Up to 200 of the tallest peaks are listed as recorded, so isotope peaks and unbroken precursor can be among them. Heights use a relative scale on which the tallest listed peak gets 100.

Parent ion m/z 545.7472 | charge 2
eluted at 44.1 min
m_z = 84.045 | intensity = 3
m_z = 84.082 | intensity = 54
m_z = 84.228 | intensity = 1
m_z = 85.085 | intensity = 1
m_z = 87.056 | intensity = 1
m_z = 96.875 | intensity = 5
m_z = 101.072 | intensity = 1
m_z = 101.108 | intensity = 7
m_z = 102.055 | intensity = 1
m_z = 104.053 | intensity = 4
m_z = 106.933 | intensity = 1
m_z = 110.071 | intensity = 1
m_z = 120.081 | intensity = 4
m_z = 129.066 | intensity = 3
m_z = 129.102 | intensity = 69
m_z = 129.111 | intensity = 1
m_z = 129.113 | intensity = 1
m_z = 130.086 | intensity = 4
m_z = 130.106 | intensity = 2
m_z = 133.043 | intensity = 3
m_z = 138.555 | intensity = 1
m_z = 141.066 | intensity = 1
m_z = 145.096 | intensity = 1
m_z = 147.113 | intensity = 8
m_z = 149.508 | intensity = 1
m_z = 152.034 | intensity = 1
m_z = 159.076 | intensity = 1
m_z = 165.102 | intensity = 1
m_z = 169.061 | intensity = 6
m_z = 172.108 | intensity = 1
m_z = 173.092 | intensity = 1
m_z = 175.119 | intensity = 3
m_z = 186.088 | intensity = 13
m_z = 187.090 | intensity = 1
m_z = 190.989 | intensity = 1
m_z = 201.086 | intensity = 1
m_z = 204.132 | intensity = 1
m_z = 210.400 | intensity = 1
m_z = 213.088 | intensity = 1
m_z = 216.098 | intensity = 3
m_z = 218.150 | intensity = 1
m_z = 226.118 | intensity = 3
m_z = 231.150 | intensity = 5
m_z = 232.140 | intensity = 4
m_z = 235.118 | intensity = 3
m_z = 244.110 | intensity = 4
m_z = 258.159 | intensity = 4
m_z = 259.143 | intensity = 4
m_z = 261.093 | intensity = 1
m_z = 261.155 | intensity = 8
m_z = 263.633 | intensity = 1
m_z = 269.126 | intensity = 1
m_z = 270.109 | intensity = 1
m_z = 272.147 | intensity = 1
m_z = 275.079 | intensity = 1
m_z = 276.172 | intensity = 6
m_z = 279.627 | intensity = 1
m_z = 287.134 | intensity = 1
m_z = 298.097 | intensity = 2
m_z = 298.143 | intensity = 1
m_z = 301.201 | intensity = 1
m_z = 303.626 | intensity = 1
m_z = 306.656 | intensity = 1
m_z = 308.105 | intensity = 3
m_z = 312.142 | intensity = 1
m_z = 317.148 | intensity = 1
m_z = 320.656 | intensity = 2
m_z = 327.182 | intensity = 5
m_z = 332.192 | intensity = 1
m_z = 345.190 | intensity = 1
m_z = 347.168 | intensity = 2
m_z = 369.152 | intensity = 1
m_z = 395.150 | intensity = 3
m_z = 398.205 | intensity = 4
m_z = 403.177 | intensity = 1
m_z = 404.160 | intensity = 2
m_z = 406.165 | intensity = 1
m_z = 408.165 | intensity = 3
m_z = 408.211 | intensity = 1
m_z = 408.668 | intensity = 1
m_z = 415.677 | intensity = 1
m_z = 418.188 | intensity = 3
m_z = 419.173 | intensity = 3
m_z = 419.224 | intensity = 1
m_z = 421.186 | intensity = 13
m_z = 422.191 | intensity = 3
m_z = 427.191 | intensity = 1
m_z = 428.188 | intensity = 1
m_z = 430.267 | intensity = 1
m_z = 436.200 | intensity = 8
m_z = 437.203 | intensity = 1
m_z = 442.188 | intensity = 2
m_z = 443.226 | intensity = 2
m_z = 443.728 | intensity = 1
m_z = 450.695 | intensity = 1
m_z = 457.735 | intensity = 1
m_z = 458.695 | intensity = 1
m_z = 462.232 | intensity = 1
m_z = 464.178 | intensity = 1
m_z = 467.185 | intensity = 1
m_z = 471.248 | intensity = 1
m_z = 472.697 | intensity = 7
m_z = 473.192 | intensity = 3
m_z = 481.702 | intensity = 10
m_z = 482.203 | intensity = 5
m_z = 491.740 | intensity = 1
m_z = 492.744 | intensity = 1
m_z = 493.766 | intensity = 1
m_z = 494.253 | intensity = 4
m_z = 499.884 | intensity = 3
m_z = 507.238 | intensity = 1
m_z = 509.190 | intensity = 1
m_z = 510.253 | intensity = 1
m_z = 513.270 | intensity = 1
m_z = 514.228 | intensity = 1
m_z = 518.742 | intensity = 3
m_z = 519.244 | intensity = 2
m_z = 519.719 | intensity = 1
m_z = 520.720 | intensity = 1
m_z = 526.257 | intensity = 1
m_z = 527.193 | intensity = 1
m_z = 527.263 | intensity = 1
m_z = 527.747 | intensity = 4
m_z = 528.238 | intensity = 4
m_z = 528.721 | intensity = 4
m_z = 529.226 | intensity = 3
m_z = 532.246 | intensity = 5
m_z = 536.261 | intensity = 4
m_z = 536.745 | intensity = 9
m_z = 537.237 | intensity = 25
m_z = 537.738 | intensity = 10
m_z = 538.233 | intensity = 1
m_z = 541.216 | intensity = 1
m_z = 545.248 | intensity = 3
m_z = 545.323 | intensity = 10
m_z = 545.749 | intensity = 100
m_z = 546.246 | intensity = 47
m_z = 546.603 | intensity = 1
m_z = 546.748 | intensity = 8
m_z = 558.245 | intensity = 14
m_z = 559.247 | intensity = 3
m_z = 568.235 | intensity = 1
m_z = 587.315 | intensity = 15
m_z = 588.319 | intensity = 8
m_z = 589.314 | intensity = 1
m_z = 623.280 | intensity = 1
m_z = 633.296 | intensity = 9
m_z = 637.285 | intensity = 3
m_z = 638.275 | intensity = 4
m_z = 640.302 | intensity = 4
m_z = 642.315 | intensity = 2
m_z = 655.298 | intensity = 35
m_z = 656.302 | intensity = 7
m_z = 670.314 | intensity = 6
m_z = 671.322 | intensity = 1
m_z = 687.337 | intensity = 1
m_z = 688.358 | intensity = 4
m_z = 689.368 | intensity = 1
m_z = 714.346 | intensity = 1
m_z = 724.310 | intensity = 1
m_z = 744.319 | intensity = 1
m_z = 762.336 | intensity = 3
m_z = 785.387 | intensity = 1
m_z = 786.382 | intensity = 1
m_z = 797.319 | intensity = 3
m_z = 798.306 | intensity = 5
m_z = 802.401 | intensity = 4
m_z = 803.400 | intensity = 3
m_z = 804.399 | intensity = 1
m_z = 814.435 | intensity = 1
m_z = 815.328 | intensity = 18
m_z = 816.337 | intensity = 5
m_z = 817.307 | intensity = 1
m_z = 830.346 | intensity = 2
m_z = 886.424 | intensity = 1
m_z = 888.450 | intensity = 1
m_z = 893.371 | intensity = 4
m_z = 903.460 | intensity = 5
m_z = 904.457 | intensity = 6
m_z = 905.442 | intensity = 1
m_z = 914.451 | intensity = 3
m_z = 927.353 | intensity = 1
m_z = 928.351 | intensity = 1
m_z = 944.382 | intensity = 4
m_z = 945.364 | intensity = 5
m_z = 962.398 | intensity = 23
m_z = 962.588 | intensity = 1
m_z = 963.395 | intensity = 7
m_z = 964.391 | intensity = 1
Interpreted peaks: 147.113 -> y1 +K, 261.155 -> y2 +N, 421.186 -> y3 +C[+57.0215], 558.245 -> y4 +H, 279.627 -> y4^2, 655.298 -> y5 +P, 815.328 -> y6 +C[+57.0215], 408.165 -> y6^2, 962.398 -> y7 +F, 481.702 -> y7^2, 276.172 -> b2 +KF, 436.200 -> b3 +C[+57.0215], 670.314 -> b5 +PH, 830.346 -> b6 +C[+57.0215], 415.677 -> b6^2, 944.382 -> b7 +N, 472.697 -> b7^2, 129.102 -> y1-18, 130.086 -> y1-17, 403.177 -> y3-18, 404.160 -> y3-17, 541.216 -> y4-17, 638.275 -> y5-17, 798.306 -> y6-17, 945.364 -> y7-17, 473.192 -> y7-17^2, 258.159 -> b2-18, 259.143 -> b2-17, 418.188 -> b3-18, 419.173 -> b3-17, 927.353 -> b7-17, 101.108 -> a1, 408.211 -> a3, 642.315 -> a5, 536.745 -> precursor-18^2, 537.237 -> precursor-17^2, 545.749 -> precursor^2, 235.118 -> internal PH, 275.079 -> internal C[+57.0215]N, 298.097 -> internal HC[+57.0215], 308.105 -> internal FC[+57.0215], 395.150 -> internal C[+57.0215]PH, 509.190 -> internal PHC[+57.0215]N, 84.082 -> immonium K-17, 87.056 -> immonium N, 110.071 -> immonium H, 120.081 -> immonium F, 133.043 -> immonium C(cam), 85.085 -> immonium K-17 isotope, 408.668 -> y6^2 isotope, 422.191 -> y3 isotope, 437.203 -> b3 isotope, 482.203 -> y7^2 isotope, 537.738 -> precursor-17^2 isotope, 546.246 -> precursor^2 isotope, 546.748 -> precursor^2 2nd isotope, 559.247 -> y4 isotope, 656.302 -> y5 isotope, 671.322 -> b5 isotope, 816.337 -> y6 isotope, 963.395 -> y7 isotope, 964.391 -> y7 2nd isotope
Rank 1: KFC[+57.0215]PHC[+57.0215]NK
Estimated probability: 0.90
Calculated mass: 1089.4848 Da; Cleavages seen: 7 of 7; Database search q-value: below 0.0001; Stretches of unproven order: none

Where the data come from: Recorded for this sample: organism: Synechococcus; treatment: cyanophage infection. The digest was prepared with trypsin. Instrument = Q Exactive; fragmentation = HCD.